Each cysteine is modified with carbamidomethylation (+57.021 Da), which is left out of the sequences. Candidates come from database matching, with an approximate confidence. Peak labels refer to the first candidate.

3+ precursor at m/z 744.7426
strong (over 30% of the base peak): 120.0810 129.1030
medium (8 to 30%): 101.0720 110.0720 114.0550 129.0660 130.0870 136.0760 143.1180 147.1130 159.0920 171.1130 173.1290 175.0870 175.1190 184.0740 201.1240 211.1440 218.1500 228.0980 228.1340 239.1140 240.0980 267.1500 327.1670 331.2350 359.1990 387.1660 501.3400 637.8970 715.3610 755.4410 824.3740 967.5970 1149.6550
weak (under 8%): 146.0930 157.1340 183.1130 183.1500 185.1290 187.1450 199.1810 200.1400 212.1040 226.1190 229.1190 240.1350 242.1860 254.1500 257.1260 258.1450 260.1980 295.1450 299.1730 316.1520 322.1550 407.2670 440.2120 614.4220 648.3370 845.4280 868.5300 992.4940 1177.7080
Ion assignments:
101.07  a(1)
120.08  immonium F
129.10  y(1)-H2O
130.09  y(1)-NH3
136.08  immonium Y
147.11  y(1)
200.14  y(2)-H2O
201.12  y(2)-NH3
218.15  y(2)
239.11  b(2)-H2O
240.10  b(2)-NH3
240.14  SGL-H2O internal
257.13  b(2)
258.15  SGL internal
331.24  y(3)
387.17  b(3)-NH3
501.34  y(5)
614.42  y(6)
824.37  b(7)-H2O
1149.66  y(11)
Plausible peptides:
#1 QQFFFSGLKPSTSYLGILAK, highly likely
Modifications: none
Monoisotopic mass: 2231.1990 Da
Error: +3.1 ppm
Matched intensity: 52%
Bonds covered: 7 of 19
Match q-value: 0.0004
Neutral mass: 2231.206 Da
Stretches of unproven order: F3-K9, P10-Y14, G16-I17

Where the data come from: The sample under study is from Neurospora crassa. Sample conditions: strain: FGSC 2489; genotype: wild type; medium: Vogel's salts, pre-grown on 2% sucrose; treatment: D-galacturonic acid + L-rhamnose; dose: 1 mM each; time: 2 minute. Proteins were cut into peptides with trypsin. For these measurements the instrument was Q Exactive.